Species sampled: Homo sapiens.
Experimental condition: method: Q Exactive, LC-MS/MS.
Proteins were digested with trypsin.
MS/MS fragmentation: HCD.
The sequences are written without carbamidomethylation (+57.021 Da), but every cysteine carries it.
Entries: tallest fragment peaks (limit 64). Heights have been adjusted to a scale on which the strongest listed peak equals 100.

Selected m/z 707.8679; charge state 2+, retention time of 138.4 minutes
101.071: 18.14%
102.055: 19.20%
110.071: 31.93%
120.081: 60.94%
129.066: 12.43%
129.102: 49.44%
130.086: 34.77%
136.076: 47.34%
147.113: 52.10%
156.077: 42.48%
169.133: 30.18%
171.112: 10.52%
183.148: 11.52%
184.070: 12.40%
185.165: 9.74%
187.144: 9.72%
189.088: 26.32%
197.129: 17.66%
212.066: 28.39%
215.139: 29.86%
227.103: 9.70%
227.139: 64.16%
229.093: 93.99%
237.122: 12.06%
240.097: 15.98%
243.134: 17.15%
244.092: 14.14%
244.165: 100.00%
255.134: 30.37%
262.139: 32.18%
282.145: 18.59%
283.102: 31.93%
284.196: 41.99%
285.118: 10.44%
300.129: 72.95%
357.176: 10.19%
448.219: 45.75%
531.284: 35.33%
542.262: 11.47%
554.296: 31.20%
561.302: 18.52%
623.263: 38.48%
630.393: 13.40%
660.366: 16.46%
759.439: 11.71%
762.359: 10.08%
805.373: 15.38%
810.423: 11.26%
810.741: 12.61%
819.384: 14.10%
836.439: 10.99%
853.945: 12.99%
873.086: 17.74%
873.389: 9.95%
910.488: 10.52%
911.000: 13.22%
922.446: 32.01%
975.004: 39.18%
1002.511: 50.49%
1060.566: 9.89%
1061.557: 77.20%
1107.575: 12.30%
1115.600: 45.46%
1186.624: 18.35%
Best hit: NNALN[Deamidated]QVVLWDK (more likely than not) / NNALNQ[Deamidated]VVLWDK (less likely)
The peaks do not settle the modification site.
From protein: Signal peptidase complex subunit 3 (SPCS3, P61009); Protein positions: 97-108; Protein's organism: Homo sapiens; Neutral mass: 1413.721 Da
Fragment assignments under the best match: 101.07 [imm. Q] | 129.10 [y1-H2O] | 130.09 [y1-NH3] | 147.11 [y1] | 212.07 [b2-NH3] | 229.09 [b2] | 262.14 [y2] | 283.10 [b3-NH3] | 300.13 [b3] | 357.18 [internal-LN[Deamidated]Q] | 448.22 [y3] | 561.30 [y4] | 660.37 [y5] | 759.44 [y6] | 1115.60 [y9]